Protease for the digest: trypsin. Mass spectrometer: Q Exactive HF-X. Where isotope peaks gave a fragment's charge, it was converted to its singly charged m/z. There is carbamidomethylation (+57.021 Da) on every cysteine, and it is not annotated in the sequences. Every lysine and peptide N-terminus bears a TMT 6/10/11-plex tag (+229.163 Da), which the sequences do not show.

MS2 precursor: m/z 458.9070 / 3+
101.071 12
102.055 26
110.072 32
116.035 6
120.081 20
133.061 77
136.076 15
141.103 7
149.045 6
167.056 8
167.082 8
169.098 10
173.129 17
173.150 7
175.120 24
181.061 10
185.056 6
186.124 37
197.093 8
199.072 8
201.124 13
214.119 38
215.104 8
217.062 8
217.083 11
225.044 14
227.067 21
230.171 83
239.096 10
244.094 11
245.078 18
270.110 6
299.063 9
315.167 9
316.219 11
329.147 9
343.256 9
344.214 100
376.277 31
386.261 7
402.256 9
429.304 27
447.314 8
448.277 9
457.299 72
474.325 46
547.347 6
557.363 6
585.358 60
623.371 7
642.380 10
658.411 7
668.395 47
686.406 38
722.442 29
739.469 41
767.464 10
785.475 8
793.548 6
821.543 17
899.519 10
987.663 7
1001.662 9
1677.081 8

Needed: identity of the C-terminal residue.
Asparagine (N).

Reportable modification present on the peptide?
No, nothing to report.

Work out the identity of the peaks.
344.214 = b1, 230.171 = tag ion, 133.061 = y1, 457.299 = b2, 585.358 = b3, 668.395 = b4-H2O, 686.406 = b4, 429.304 = a2, 102.055 = imm E, 245.078 = y2-NH3, 101.071 = imm Q, 244.094 = y2-H2O, 316.219 = a1, 899.519 = b6, 767.464 = b5-H2O, 329.147 = int NVD, 315.167 = int TVN, 785.475 = b5, 658.411 = a4, 116.035 = y1-NH3, 557.363 = a3

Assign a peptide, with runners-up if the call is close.
NLQTVNVDEN
ID confidence: 99%
Lower-ranked matches: -

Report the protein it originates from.
Large ribosomal subunit protein eL31 (RPL31, P62899), residues 116 to 125.

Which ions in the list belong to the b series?
b1, b2, b3, b4, b5 and b6.